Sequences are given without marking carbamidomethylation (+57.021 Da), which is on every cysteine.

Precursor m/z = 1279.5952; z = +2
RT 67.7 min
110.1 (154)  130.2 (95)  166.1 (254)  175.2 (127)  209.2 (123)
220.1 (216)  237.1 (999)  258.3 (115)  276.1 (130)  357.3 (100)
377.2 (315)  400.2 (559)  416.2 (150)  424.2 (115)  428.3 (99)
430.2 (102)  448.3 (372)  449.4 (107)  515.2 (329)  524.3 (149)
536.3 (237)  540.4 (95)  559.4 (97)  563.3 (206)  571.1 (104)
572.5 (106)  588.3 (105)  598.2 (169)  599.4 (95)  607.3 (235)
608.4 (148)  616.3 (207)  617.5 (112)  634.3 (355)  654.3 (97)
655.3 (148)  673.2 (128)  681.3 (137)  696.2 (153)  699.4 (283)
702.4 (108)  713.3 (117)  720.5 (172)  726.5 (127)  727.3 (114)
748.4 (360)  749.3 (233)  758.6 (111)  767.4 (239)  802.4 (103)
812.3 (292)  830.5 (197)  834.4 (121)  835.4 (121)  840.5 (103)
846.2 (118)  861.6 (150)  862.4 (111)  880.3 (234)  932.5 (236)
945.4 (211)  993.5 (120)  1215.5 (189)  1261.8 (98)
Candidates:
1) VHYDTTLN(+0.98)GGFATTM(+15.99)ALNADATEK, probable
Bond coverage: 13 of 23
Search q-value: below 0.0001
Precursor neutral mass: 2557.176 Da
Annotated peaks: 276.1 [y2], 377.2 [y3], 448.3 [y4], 563.3 [y5], 634.3 [y6], 748.4 [y7], 932.5 [y9], 237.1 [b2], 400.2 [b3], 515.2 [b4], 616.3 [b5], 830.5 [b7], 945.4 [b8], 430.2 [y4-H2O], 598.2 [b5-H2O], 699.4 [b6-H2O], 812.3 [b7-H2O], 209.2 [a2], 588.3 [a5], 802.4 [a7], 110.1 [H immonium], 449.4 [y4 isotope]

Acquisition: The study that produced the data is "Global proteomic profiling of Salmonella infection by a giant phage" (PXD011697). organism=Salmonella phage SPN3US. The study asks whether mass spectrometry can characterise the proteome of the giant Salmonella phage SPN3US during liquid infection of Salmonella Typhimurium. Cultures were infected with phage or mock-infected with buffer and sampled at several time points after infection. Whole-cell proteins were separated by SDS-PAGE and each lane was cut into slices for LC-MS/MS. Sample conditions: material: cells; medium: M9CA medium with glucose. The peptides come from proteins digested with trypsin. What were the spectra measured on? Orbitrap Fusion Lumos. Expect fragment mass errors of up to 0.5 m/z.